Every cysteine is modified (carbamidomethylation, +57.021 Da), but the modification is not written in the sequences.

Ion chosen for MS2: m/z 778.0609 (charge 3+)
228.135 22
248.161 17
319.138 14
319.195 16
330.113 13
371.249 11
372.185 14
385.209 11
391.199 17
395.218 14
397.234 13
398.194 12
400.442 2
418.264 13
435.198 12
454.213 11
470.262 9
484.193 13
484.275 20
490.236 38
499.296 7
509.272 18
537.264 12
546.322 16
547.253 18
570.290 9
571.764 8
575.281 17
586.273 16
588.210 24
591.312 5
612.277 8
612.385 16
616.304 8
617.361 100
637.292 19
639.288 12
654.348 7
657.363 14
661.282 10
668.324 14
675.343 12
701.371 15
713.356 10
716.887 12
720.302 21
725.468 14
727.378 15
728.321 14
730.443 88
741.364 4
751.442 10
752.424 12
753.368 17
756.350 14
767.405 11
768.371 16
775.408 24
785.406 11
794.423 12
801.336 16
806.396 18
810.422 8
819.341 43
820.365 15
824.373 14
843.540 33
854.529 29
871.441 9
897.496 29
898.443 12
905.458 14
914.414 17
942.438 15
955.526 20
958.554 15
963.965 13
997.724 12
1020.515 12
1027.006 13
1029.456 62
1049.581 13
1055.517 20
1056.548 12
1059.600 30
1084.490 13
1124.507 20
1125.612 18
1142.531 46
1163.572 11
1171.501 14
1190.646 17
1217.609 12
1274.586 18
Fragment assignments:
- y2, 248.16
- y3, 319.20
- y4, 418.26
- y5, 546.32
- b6, 570.29
- y6, 617.36
- y13-NH3++, 701.37
- y7, 730.44
- b8, 756.35
- b10, 914.41
- y9, 958.55
- b11, 1029.46
- y10, 1059.60
- b12-H2O, 1124.51
- b12, 1142.53
- y11, 1190.65
Top hit: VLGQGDADASDLMTDILAQVATK
Reliability: 0.99
Modifications: none; Error: -0.8 ppm; Cleavages seen: 13 of 22; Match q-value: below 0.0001; Measured neutral mass: 2331.161 Da

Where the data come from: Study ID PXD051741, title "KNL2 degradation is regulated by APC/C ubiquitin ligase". Organism(s): Arabidopsis thaliana. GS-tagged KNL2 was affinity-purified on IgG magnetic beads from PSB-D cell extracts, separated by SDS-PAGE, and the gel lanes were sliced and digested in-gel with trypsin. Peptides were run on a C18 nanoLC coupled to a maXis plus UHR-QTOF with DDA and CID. Sample details: extract: IgG bead affinity purification, in-gel tryptic digest. Cleaved with trypsin. The measurements were made on maXis.